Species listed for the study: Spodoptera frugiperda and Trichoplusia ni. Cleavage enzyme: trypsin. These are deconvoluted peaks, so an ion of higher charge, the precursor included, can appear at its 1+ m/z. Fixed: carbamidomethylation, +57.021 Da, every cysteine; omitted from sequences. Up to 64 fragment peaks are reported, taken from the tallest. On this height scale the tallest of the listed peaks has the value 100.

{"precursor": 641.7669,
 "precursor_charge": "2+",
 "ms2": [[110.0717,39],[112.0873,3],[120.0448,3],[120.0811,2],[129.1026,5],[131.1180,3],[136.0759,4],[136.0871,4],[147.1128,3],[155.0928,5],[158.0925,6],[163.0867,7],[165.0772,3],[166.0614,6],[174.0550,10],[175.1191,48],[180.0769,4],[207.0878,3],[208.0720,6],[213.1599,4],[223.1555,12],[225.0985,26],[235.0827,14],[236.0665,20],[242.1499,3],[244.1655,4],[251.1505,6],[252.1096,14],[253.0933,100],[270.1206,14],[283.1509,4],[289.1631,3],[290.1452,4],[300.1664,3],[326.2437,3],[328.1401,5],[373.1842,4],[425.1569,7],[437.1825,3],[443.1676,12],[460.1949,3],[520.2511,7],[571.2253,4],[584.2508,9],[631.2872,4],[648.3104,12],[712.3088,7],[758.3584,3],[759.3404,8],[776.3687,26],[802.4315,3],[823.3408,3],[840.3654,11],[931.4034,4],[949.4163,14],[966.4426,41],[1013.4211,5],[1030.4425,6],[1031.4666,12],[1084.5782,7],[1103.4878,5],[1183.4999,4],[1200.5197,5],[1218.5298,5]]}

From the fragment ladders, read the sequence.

With a charge of 2+, the precursor at m/z 641.7669 amounts to 1281.519 Da as a neutral molecule.

y series, read from the C-terminus, starting from water plus a proton (19.018):
y1 175.1191: +156.1013 = R
y2 290.1452: +115.0261 = D
y3 437.1825: +147.0373 = M(+15.99)
y4 584.2508: +147.0683 = F
y5 712.3088: +128.0580 = Q
y6 840.3654: +128.0566 = Q
y7 1030.4425: +190.0771 = W(+3.99)
Taking the last y ion from MH+ leaves 252.08 = a mass that would fit D + H

In the b series, reading runs from the N-terminus and begins at a proton (1.007):
b2 253.0933: +252.0860 = a mass that would fit D + H
b3 443.1676: +190.0743 = W(+3.99)
b4 571.2253: +128.0577 = Q

Sequence with mass gaps: <gap 252.0860>W[Trp->Kynurenin]QQFM[Oxidation]DR.

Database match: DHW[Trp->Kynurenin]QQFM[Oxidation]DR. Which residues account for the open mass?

252.0860 Da is DH, whose residues add up to 252.086.
Whole peptide: calculated 1281.520 Da, measured 1281.519.

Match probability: 0.90
Matched peaks: 110.0717 -> imm H; 112.0873 -> imm R-NH3; 120.0811 -> imm F; 158.0925 -> y1-NH3+; 175.1191 -> y1+; 225.0985 -> a2+; 235.0827 -> b2-H2O+; 253.0933 -> b2+; 290.1452 -> y2+; 328.1401 -> internal HW[Trp->Kynurenin]; 373.1842 -> y3-CH4SO+; 425.1569 -> b3-H2O+; 437.1825 -> y3+; 443.1676 -> b3+; 520.2511 -> y4-CH4SO+; 571.2253 -> b4+; 584.2508 -> y4+; 648.3104 -> y5-CH4SO+; 712.3088 -> y5+; 776.3687 -> y6-CH4SO+; 823.3408 -> y6-NH3+; 840.3654 -> y6+; 966.4426 -> y7-CH4SO+; 1013.4211 -> y7-NH3+; 1030.4425 -> y7+